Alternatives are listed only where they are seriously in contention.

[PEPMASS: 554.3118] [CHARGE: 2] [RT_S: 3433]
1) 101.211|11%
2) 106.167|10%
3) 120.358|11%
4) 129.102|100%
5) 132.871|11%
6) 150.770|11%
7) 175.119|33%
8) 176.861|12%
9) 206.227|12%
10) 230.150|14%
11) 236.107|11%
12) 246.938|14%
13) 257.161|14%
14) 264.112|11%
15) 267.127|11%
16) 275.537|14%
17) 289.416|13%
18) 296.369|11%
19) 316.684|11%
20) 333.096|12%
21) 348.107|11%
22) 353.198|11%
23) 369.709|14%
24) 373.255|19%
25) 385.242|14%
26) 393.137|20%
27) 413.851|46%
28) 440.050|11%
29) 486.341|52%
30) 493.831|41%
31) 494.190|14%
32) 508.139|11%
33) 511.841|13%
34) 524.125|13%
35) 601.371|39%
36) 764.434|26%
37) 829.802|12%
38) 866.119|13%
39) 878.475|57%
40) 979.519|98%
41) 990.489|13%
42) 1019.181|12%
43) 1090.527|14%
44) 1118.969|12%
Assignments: y1 = 175.119, y3 = 373.255, y4 = 486.341, y5 = 601.371, y6 = 764.434, y7 = 878.475, y8 = 979.519, b2 = 230.150, y2-17 = 257.161, internal NYD = 393.137, internal TNYD = 494.190
Peptide: KTNYDIVVR - 0.99
Elemental formula: C49H82N14O15
Calculated mass: 1106.6084 Da
Mass error: +0.6 ppm
Share of listed intensity explained: 41%
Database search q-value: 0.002
Species: Homo sapiens
Precursor neutral mass: 1106.609 Da
Order not fixed by the main ion series: none

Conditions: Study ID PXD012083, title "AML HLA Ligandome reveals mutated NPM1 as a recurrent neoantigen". In terms of species, the sample is from Homo sapiens. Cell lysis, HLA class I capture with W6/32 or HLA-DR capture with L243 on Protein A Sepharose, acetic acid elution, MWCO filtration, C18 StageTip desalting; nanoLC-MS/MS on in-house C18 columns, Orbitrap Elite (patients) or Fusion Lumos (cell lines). The sample: material: peripheral blood mononuclear cells; clinical group: acute myeloid leukemia; extract: HLA-bound peptides (immunoprecipitation). Protease treatment was omitted before the peptides were measured. Fragmentation type: HCD.